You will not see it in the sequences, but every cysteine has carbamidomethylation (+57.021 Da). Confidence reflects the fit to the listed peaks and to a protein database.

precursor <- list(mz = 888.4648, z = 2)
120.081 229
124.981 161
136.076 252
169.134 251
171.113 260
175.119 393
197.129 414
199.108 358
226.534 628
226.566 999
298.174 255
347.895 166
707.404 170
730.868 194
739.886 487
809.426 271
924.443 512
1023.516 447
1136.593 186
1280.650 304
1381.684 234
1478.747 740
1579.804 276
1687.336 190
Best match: VPTPTGSIVDLSFEASR [very high]
Modified residues: none
Molecular formula: C78H126N20O27
Error: +2.8 ppm
Matched intensity: 69%
Annotation:
* 175.119 = y1 +R
* 809.426 = y7
* 924.443 = y8 +D
* 1023.516 = y9 +V
* 1136.593 = y10 +I
* 1280.650 = y12 +GS
* 1381.684 = y13 +T
* 1478.747 = y14 +P
* 739.886 = y14^2
* 1579.804 = y15 +T
* 197.129 = b2 +VP
* 298.174 = b3 +T
* 730.868 = y14-H2O^2
* 169.134 = a2
* 171.113 = internal-PT-CO
* 199.108 = internal-PT
* 120.081 = imm. F

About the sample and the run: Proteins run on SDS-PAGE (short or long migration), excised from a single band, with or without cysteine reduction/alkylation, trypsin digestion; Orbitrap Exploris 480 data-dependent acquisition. Sample details: material: tomb wall material. The peptides come from proteins digested with trypsin. Note that the data were acquired on Orbitrap Exploris 480 with HCD fragmentation.